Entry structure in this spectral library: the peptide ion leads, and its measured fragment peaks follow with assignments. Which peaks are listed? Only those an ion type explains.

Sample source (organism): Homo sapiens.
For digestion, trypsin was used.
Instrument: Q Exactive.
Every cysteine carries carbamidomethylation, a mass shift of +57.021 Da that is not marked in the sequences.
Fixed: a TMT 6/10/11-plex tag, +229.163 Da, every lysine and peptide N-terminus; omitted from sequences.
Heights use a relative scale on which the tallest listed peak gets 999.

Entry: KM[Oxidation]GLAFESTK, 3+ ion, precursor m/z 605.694
• 120.081/180 = immonium F
• 230.170/999 = tag ion
• 294.218/108 = b1^2
• 376.277/364 = y1
• 396.248/43 = b3^2
• 452.789/51 = b4^2
• 477.323/176 = y2
• 488.306/55 = b5^2
• 559.432/655 = a1
• 564.355/435 = y3
• 587.426/52 = b1
• 626.363/48 = b7^2
• 693.398/286 = y4
• 727.486/328 = b3-64
• 840.572/300 = b4-64
• 911.607/451 = b5-64
• 1058.674/147 = b6-64
• 1081.605/55 = y8
• 1187.722/348 = b7-64
• 1274.752/124 = b8-64
P(correct): 99%

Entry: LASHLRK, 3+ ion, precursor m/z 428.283
• 110.072/806 = immonium H
• 230.170/999 = tag ion
• 310.690/46 = b4-18^2
• 315.259/83 = a1
• 323.235/19 = y3^2
• 343.254/117 = b1
• 367.231/19 = b5-18^2
• 376.277/296 = y1
• 391.764/23 = y4^2
• 414.291/192 = b2
• 445.775/40 = b6-17^2
• 473.328/65 = a3
• 483.314/75 = b3-18
• 501.323/365 = b3
• 515.352/164 = y2-17
• 610.387/288 = a4
• 620.369/19 = b4-18
• 628.435/191 = y3-17
• 638.381/271 = b4
• 765.492/75 = y4-17
• 907.560/61 = b6
• 923.566/52 = y6-17
• 940.589/70 = y6
P(correct): 95%

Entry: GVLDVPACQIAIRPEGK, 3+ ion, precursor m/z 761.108
• 101.071/75 = immonium Q
• 133.043/68 = immonium C(cam)
• 169.097/57 = internal PA
• 169.134/61 = internal VP-28
• 197.129/53 = internal VP
• 230.170/706 = tag ion
• 259.197/72 = a1
• 287.192/272 = b1
• 289.096/67 = internal CQ
• 329.128/92 = internal PAC
• 358.265/233 = a2
• 376.276/269 = y1
• 386.260/229 = b2
• 433.297/155 = y2
• 457.187/119 = internal PACQ
• 471.350/42 = a3
• 491.302/61 = y7-18^2
• 499.344/92 = b3
• 570.270/52 = internal PACQI
• 614.371/999 = b4
• 641.307/54 = internal PACQIA
• 659.392/360 = y4
• 685.443/43 = a5
• 713.439/368 = b5
• 798.467/106 = y5-17
• 834.479/55 = y13^2
• 881.531/76 = b7
• 1169.620/49 = b9
• 1568.877/191 = y12
P(correct): 99%

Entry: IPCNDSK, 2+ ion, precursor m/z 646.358
• 133.043/13 = immonium C(cam)
• 230.096/35 = internal PC-28
• 230.170/999 = tag ion
• 258.091/40 = internal PC
• 315.260/290 = a1
• 343.255/149 = b1
• 372.134/19 = internal PCN
• 376.276/48 = y1
• 390.108/12 = internal CND
• 463.308/197 = y2
• 475.233/11 = y6^2
• 487.161/44 = internal PCND
• 578.335/41 = y3
• 675.352/13 = y4-17
• 692.379/60 = y4
• 829.409/10 = b5
• 835.384/18 = y5-17
• 852.409/63 = y5
• 931.452/12 = y6-18
• 949.462/292 = y6
P(correct): 99%

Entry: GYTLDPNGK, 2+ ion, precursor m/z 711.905
• 136.076/360 = immonium Y
• 230.170/999 = tag ion
• 259.196/47 = a1
• 287.192/145 = b1
• 376.276/415 = y1
• 422.260/125 = a2
• 450.255/175 = b2
• 523.306/51 = a3
• 547.343/37 = y3
• 551.302/163 = b3
• 626.382/30 = y4-18
• 636.391/121 = a4
• 644.392/968 = y4
• 664.386/124 = b4
• 702.903/35 = precursor-18^2
• 759.418/39 = y5
• 779.413/890 = b5
P(correct): 99%

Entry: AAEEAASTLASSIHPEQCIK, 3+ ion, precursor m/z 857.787
• 110.071/381 = immonium H
• 230.170/999 = tag ion
• 273.213/72 = a1
• 301.207/55 = b1
• 372.245/56 = b2
• 376.276/362 = y1
• 489.361/61 = y2
• 501.287/80 = b3
• 630.331/174 = b4
• 649.391/120 = y3
• 701.368/224 = b5
• 772.407/173 = b6
• 777.449/87 = y4
• 841.428/80 = b7-18
• 859.438/77 = b7
• 906.497/66 = y5
• 942.479/174 = b8-18
• 960.488/122 = b8
• 1003.549/360 = y6
• 1144.612/73 = b10
• 1300.657/63 = b12-18
P(correct): 99%